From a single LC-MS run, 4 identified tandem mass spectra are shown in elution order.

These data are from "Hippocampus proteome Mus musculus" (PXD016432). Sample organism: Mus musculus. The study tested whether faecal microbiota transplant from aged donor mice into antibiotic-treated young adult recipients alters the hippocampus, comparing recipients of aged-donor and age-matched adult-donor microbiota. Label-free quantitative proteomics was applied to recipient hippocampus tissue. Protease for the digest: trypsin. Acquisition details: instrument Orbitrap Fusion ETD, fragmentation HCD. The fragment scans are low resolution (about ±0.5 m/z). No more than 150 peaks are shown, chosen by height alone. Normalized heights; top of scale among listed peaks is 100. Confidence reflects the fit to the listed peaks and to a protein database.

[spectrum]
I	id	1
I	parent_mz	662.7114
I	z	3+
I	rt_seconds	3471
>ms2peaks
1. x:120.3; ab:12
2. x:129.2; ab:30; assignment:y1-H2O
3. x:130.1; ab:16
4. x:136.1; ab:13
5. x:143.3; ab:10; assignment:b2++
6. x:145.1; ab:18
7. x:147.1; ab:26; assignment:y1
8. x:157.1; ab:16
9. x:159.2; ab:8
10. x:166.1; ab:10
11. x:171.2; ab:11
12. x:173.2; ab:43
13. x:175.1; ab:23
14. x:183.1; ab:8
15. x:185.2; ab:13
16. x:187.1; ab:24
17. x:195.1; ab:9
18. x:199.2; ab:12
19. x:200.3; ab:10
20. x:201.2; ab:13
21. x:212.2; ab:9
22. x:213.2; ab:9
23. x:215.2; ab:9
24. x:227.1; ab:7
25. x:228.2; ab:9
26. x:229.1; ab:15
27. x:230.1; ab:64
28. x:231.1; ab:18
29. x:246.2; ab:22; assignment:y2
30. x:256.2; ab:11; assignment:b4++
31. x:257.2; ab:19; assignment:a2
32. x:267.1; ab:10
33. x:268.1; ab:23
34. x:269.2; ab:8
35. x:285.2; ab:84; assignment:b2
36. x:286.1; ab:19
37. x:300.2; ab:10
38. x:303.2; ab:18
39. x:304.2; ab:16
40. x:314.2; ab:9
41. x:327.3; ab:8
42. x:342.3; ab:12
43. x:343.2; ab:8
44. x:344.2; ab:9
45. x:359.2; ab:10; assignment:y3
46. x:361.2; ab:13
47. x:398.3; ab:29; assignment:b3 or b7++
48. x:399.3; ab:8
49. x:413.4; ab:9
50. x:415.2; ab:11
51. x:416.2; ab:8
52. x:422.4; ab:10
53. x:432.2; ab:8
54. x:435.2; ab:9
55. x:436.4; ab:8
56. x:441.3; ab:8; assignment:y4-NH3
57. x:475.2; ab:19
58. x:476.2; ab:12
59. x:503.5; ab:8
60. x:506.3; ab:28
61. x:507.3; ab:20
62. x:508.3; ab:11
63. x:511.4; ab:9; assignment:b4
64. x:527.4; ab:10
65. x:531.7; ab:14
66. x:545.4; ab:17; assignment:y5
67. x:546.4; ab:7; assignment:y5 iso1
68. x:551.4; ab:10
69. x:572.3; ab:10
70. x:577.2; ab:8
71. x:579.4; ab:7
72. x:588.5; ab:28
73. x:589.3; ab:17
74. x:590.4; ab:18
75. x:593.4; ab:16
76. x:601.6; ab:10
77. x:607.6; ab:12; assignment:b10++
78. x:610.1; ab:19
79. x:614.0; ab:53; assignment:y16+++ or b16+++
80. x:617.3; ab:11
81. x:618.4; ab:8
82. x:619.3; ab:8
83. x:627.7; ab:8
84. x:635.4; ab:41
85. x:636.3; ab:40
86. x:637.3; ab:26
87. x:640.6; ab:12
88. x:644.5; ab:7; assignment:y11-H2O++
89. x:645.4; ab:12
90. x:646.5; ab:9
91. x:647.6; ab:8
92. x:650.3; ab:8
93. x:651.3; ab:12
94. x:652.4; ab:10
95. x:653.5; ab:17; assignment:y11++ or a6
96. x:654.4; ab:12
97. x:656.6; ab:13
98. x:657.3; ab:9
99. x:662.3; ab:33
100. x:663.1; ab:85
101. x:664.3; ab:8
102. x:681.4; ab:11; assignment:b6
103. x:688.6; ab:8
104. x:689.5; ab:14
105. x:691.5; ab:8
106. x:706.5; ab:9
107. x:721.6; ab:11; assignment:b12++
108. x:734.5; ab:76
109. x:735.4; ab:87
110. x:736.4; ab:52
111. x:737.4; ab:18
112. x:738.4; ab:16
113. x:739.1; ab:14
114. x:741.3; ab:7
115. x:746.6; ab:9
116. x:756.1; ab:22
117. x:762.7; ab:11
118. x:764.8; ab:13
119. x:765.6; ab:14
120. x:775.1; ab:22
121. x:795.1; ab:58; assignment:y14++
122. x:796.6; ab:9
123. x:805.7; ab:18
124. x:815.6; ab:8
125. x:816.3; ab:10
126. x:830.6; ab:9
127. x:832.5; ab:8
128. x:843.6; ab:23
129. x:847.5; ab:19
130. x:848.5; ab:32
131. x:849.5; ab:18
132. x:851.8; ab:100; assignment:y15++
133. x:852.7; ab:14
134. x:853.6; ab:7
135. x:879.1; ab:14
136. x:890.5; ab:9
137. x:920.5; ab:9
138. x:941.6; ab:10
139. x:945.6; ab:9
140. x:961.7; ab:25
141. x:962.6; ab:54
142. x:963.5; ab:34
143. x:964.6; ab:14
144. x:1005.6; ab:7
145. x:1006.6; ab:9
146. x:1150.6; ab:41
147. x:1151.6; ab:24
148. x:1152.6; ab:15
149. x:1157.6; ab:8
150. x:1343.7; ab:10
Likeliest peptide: FHLLVANRDFIDSVLVK, near certain
Stretches of unproven order: F1-H2, V5-A6, N7-F10, I11-D12, S13-V14

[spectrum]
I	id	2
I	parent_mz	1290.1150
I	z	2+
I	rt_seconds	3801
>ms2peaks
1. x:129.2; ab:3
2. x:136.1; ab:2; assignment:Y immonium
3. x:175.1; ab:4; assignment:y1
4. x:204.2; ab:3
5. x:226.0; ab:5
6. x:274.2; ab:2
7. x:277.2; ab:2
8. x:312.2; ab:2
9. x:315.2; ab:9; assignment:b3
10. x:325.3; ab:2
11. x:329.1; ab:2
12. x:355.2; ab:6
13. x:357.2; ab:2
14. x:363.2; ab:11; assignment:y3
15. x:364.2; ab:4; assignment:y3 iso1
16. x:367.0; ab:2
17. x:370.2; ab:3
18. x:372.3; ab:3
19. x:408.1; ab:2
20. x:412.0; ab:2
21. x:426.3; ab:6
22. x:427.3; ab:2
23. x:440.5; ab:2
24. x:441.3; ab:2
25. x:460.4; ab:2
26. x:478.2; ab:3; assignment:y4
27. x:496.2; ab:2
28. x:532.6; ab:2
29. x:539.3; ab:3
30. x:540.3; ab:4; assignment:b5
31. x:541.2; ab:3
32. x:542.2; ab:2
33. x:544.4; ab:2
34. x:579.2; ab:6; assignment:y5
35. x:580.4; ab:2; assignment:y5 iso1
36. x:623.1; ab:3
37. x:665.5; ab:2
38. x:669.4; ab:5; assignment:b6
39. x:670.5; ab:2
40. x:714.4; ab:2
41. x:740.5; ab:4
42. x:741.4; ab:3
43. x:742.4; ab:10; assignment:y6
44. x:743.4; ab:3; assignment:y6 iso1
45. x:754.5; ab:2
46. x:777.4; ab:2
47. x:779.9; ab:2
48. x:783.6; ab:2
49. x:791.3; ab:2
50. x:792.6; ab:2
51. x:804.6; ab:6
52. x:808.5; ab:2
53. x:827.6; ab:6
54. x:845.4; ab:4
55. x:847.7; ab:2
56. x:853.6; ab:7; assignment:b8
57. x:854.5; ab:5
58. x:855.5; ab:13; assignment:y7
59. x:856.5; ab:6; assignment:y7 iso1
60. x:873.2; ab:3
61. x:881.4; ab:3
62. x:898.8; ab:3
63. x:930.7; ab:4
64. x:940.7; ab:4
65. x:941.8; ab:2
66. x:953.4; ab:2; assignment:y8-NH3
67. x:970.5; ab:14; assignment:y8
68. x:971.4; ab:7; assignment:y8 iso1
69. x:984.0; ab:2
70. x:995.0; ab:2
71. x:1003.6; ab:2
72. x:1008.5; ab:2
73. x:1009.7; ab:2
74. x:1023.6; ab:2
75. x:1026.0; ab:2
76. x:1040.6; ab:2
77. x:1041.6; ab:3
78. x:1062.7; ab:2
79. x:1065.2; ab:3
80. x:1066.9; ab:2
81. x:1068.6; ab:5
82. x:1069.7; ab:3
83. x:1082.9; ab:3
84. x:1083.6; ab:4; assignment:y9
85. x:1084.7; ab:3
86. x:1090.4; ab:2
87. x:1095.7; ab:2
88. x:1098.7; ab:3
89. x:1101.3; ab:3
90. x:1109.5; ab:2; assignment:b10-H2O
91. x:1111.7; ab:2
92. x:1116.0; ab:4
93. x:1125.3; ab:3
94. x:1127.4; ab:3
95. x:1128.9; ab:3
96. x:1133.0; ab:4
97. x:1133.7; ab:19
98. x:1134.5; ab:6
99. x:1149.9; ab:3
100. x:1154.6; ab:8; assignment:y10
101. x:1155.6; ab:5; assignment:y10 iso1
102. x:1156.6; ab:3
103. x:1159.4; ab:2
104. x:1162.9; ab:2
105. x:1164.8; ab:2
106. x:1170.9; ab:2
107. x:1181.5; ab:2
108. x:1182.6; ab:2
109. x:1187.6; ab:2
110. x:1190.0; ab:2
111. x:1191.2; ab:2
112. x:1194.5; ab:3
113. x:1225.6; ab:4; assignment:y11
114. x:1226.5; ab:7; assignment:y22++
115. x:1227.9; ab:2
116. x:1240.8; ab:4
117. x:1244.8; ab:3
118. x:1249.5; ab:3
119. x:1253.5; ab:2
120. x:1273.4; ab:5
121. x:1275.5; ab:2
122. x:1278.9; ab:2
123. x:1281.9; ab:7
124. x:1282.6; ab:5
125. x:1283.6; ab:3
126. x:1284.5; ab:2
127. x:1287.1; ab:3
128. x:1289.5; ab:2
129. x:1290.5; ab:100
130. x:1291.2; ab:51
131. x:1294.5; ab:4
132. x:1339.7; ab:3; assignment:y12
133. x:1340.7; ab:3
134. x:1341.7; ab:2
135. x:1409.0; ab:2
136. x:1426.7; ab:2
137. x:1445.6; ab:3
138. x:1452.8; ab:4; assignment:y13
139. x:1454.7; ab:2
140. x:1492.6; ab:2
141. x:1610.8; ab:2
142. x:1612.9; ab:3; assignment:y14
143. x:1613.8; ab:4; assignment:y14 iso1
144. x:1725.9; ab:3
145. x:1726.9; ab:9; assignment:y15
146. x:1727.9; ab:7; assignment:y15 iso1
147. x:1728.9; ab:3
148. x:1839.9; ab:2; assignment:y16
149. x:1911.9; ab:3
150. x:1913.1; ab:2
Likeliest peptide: KADPQEAINC(cam)LNAAIDIYTDMGR, near certain
Stretches of unproven order: A2-D3, P4-Q5, M21-G22

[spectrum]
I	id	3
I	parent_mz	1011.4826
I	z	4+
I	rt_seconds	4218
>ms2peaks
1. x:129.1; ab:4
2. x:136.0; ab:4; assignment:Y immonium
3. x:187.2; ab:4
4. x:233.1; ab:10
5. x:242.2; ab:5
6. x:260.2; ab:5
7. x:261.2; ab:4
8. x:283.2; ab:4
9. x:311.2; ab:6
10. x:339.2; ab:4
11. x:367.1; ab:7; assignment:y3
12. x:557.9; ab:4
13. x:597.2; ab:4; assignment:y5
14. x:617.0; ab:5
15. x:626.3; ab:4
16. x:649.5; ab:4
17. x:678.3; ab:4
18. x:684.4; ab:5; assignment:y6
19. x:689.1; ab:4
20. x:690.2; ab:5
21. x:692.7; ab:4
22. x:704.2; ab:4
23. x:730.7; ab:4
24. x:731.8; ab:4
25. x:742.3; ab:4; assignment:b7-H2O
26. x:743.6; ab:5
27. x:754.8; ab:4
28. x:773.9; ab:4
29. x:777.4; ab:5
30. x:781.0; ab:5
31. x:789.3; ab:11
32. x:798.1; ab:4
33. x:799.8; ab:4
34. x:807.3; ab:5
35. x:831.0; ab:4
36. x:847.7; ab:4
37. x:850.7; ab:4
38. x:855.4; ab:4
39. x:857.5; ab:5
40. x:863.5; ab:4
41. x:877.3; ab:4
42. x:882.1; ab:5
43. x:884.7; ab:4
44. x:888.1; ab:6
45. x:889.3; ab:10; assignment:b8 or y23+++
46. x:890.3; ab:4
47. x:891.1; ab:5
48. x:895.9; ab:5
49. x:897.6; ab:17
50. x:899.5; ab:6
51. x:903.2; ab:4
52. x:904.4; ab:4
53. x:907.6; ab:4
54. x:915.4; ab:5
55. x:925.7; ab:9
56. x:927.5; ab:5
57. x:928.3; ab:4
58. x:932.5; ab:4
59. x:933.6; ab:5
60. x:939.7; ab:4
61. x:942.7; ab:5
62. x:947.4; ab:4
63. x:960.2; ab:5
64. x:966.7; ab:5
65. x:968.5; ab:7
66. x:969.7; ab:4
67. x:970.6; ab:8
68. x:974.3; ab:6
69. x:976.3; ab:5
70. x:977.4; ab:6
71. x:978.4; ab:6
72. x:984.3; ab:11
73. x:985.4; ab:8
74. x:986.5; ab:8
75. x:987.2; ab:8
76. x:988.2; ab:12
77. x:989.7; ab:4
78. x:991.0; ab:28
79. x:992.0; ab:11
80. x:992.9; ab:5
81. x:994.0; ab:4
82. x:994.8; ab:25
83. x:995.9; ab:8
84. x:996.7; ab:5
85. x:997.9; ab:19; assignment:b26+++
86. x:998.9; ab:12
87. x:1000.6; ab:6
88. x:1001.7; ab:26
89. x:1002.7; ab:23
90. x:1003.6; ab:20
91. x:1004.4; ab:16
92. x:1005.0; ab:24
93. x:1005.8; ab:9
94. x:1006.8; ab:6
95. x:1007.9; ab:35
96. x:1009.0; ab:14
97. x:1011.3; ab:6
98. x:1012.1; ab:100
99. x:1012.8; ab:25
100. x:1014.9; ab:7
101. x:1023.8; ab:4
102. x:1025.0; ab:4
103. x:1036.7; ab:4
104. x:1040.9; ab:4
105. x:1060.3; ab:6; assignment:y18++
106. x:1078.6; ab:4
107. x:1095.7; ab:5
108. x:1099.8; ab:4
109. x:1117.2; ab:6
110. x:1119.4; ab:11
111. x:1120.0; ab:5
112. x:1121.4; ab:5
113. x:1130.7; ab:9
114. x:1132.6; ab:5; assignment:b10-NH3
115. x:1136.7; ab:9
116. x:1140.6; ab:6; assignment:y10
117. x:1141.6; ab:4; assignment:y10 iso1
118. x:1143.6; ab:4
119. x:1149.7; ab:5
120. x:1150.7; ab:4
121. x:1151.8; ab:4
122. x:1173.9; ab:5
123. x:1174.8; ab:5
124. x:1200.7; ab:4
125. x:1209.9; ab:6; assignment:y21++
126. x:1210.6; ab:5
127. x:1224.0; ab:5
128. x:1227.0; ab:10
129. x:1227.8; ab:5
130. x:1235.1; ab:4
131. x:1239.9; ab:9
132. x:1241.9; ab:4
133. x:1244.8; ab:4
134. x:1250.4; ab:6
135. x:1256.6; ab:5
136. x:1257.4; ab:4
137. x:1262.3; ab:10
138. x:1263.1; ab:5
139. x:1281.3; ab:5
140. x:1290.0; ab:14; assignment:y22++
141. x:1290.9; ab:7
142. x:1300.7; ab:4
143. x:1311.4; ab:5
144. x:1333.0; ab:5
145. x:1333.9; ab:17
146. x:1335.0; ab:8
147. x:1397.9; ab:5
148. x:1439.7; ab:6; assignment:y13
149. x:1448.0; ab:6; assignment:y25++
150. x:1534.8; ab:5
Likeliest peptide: LFDANKAELFTQSC(cam)ADLDKWLHGLESQIQSDDYGK, near certain
Stretches of unproven order: L1-F10, T11-S13, A15-L17, D18-H22, G23-E25, Q27-Q29, Y33-K35

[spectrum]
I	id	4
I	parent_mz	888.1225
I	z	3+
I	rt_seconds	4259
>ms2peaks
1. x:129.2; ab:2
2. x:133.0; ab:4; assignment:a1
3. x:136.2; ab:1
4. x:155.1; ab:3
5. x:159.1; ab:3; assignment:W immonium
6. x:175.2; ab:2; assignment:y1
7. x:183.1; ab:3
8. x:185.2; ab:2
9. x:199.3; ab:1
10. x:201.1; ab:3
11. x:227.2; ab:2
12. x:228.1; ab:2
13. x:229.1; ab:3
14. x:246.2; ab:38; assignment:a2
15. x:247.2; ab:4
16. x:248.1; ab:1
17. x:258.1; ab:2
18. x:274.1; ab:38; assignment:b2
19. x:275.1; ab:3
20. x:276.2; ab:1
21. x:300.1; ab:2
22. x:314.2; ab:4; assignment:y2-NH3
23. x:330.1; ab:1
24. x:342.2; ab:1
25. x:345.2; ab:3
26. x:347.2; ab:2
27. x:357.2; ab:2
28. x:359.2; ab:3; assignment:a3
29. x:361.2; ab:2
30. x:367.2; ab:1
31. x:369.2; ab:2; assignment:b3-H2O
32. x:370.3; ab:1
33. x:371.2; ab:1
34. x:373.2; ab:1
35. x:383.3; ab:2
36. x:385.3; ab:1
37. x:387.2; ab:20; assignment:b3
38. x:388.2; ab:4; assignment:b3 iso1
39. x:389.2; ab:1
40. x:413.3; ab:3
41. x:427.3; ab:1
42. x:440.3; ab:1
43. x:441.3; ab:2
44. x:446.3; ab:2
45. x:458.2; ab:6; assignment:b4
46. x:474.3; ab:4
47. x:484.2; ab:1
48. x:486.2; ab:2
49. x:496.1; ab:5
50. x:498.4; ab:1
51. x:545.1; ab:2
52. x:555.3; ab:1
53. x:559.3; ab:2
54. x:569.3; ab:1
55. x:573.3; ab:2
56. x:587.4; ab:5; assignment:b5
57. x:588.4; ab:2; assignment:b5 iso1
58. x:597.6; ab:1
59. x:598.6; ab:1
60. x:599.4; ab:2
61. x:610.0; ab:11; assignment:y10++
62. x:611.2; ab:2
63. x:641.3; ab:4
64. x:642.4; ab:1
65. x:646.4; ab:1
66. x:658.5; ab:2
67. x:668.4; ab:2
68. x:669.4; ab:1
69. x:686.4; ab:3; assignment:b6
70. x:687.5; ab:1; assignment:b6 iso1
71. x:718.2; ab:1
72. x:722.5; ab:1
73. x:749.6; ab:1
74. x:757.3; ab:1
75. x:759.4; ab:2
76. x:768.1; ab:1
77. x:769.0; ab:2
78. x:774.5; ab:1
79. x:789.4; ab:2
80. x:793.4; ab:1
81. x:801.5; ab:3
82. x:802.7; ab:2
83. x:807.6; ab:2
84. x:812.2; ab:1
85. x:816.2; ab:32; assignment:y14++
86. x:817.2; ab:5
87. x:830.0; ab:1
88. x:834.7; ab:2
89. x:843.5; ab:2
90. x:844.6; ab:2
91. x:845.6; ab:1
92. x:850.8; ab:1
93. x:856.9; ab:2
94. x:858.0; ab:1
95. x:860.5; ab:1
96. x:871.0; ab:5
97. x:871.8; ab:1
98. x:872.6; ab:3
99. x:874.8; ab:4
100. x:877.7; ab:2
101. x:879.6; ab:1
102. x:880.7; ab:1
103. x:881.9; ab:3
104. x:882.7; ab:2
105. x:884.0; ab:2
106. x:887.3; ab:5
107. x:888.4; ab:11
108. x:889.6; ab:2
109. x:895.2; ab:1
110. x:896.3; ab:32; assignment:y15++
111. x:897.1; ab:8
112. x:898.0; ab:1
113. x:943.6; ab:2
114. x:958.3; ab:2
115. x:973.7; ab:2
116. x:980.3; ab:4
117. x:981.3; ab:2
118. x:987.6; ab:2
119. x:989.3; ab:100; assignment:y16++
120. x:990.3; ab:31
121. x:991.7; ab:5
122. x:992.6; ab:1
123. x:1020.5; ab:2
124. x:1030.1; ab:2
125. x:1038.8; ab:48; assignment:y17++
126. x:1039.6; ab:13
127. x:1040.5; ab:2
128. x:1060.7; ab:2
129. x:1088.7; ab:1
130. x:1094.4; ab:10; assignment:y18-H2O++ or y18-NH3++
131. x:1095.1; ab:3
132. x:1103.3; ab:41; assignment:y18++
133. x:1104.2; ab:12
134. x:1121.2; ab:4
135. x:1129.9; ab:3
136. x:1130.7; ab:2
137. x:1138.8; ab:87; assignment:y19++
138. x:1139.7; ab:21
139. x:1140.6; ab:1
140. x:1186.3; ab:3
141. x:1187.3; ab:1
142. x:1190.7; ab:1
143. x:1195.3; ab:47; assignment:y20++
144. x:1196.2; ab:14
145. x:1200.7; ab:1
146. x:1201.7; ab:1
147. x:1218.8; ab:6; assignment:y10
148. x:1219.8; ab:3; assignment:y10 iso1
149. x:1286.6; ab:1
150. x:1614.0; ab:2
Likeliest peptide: C(cam)LIAEVWC(cam)PVTDLDSIQFALRR, near certain
Stretches of unproven order: C1-L2, P9-D12, L13-R21